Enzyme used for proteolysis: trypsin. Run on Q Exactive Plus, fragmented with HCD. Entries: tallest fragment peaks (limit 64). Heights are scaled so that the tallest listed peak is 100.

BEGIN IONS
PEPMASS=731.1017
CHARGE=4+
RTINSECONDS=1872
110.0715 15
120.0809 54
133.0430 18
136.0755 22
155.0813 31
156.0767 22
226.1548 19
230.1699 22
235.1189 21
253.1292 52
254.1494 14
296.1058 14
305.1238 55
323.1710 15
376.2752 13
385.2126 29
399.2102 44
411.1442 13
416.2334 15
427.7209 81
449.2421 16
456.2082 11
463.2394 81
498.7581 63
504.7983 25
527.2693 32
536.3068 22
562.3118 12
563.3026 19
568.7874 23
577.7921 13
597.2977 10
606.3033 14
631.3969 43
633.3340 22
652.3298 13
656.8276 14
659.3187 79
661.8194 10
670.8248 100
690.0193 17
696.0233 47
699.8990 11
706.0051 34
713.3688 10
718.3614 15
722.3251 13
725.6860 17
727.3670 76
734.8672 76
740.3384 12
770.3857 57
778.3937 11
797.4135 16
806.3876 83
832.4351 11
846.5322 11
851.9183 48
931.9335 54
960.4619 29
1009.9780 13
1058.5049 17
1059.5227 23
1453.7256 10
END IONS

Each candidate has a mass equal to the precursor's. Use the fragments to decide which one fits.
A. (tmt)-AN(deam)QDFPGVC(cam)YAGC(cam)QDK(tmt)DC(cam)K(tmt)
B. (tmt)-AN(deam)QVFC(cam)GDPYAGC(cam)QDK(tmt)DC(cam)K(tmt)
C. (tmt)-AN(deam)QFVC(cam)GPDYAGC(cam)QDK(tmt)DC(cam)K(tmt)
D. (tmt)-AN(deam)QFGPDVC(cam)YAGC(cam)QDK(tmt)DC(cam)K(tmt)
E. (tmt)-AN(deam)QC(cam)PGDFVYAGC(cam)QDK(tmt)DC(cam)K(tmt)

Best fit: A
Ion matches (b and y): 16 for A, 8 for B, 8 for C, 11 for D and 8 for E.

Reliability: 0.95
Fragment matches:
376.2752 → y1
536.3068 → y2
504.7983 → y4(2+)
562.3118 → y5(2+)
734.8672 → y8(2+)
770.3857 → y9(2+)
851.9183 → y10(2+)
931.9335 → y11(2+)
1009.9780 → y13(2+)
1058.5049 → y14(2+)
706.0051 → y14(3+)
416.2334 → b2
659.3187 → b4
806.3876 → b5
960.4619 → b7
1059.5227 → b8
399.2102 → b2-17
527.2693 → b3-17
778.3937 → a5
155.0813 → int. PG
254.1494 → int. PGV
120.0809 → Imm-F
133.0430 → Imm-C(cam)
136.0755 → Imm-Y
230.1699 → cleaved tag